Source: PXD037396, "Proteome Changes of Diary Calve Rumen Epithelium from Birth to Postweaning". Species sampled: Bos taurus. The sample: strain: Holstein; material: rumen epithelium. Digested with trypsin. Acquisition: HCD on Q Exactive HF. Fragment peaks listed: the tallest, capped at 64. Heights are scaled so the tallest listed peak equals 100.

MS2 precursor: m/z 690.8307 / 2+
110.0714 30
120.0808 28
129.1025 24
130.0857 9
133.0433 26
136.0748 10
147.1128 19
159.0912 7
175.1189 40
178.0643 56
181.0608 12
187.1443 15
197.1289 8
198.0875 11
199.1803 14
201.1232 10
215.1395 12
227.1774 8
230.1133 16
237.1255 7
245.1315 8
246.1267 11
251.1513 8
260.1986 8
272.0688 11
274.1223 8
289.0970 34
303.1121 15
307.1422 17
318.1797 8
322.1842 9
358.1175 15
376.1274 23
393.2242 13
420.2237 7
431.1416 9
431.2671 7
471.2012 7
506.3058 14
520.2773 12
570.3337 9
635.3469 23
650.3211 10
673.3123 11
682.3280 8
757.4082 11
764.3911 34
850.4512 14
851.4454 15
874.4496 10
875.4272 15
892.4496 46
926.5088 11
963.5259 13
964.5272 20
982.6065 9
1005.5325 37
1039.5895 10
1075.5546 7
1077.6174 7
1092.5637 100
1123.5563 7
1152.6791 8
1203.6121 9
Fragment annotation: 1092.5637: y9; 892.4496: y7; 175.1189: y1; 1005.5325: y8; 289.0970: b2; 764.3911: y6; 120.0808: Imm-F; 133.0433: a1; 376.1274: b3; 635.3469: y5; 875.4272: y7-17; 358.1175: b3-18; 506.3058: y4; 393.2242: y3; 272.0688: b2-17; 201.1232: internal SL; 874.4496: y7-18; 322.1842: y2; 1203.6121: y10-17; 318.1797: y5(2+); 471.2012: b4-18; 1075.5546: y9-17
First choice: C(cam)QSLQEELAFR
Estimated probability: 99%
Chemical formula: C58H93N17O20S
Theoretical neutral mass: 1379.6503 Da
Precursor mass error: -2.5 ppm
Bond coverage: 9 of 10
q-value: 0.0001
Organism: Bos taurus
Measured neutral mass: 1379.647 Da